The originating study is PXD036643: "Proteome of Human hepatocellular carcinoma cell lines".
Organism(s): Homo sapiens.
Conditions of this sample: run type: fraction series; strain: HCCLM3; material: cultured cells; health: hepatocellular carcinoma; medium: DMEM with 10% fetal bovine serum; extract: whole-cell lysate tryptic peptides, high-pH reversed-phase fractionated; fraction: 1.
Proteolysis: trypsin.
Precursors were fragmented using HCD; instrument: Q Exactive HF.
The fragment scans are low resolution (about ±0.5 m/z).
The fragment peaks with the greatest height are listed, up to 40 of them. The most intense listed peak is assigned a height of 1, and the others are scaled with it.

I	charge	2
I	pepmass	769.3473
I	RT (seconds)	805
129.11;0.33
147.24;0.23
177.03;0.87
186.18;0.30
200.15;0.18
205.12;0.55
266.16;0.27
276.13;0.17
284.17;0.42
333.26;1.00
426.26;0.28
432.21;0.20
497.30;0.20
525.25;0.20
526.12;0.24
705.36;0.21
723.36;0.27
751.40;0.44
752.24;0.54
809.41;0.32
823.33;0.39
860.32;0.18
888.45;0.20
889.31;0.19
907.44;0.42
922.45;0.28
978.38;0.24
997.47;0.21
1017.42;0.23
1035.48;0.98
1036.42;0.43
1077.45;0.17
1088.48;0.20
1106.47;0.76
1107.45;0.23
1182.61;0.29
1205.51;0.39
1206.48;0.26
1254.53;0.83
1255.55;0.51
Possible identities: {"GFQVAPEHHNDHK with a sodium ion in place of a proton (+21.982 Da) (unlocalised)": "90%"}
Protein: Cytoplasmic aconitate hydratase (ACO1, P21399) | Protein's organism: Homo sapiens | Measured neutral mass: 1536.680 Da
Peaks accounted for:
147.24 y1
284.17 y2
1035.48 y8
1106.47 y9
1205.51 y10
205.12 b2
333.26 b3
432.21 b4
751.40 b7
888.45 b8
1254.53 b11
129.11 y1-H2O
266.16 y2-H2O
1017.42 y8-H2O
1088.48 y9-H2O
177.03 a2
723.36 a7
997.47 a9
1036.42 y8+i
1107.45 y9+i
1206.48 y10+i
1255.55 b11+i